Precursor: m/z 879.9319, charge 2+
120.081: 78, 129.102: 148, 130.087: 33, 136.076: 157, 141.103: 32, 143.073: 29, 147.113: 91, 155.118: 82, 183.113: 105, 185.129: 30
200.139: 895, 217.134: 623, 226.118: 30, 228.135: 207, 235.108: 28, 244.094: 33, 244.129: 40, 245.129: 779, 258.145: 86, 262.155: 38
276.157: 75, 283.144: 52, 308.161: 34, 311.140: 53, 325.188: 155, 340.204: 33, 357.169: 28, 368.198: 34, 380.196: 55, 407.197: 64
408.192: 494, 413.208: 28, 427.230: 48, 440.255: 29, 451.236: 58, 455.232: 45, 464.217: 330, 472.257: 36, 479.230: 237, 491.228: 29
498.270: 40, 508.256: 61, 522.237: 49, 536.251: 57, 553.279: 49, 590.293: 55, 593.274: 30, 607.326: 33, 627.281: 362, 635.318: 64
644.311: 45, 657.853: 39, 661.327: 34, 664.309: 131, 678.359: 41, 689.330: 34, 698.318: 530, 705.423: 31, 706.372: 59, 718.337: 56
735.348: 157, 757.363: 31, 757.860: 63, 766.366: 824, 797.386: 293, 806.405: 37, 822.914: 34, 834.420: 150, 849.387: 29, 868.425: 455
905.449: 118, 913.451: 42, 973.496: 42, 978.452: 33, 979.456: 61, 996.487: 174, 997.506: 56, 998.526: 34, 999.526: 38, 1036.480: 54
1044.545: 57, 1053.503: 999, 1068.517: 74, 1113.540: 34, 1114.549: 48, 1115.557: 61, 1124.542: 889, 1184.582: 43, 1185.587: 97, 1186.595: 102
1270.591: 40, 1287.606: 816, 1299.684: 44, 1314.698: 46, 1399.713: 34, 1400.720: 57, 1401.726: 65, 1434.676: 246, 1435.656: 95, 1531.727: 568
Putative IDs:
1. NLPFYAGQAVAYGMEK, confident
Modified residues: none
From protein: Amidohydrolase 3 (Celly_0273, F0RH70)
Protein positions: 338-353
Taxon: Cellulophaga lytica
Neutral mass: 1757.849 Da
Ion assignments: 1053.503 y10 | 200.139 a2 | 1124.542 y11 | 766.366 y14^2 | 1287.606 y12 | 245.129 internal PF | 217.134 internal PF-28 | 1531.727 y14 | 698.318 y6 | 408.192 internal PFY | 868.425 y8 | 627.281 y5 | 464.217 y4 | 797.386 y7 | 1434.676 y13 | 479.230 internal PFYA | 228.135 b2 | 996.487 y9 | 136.076 Imm-Y | 325.188 b3 | 129.102 y1-18 | 664.309 internal PFYAGQ | 147.113 y1 | 258.145 y2-18 | 120.081 Imm-F | 276.157 y2 | 635.318 b5 | 407.197 y3 | 757.860 y14-17^2 | 979.456 y9-17 | 1115.557 b11-17 | 536.251 internal PFYAG | 1036.480 y10-17 | 311.140 internal FY | 283.144 internal FY-28 | 644.311 y12^2 | 455.232 b4-17 | 1270.591 y12-17 | 472.257 b4 | 822.914 y15^2 | 689.330 b6-17 | 308.161 b3-17 | 130.087 y1-17 | 607.326 a5 | 757.363 y14-18^2 | 235.108 internal YA

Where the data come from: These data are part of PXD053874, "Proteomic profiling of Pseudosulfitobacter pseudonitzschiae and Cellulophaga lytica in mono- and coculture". Organisms in this study: Cellulophaga lytica and Pseudosulfitobacter pseudonitzschiae. Digest: trypsin. Recorded with HCD fragmentation (instrument: Orbitrap Exploris 480).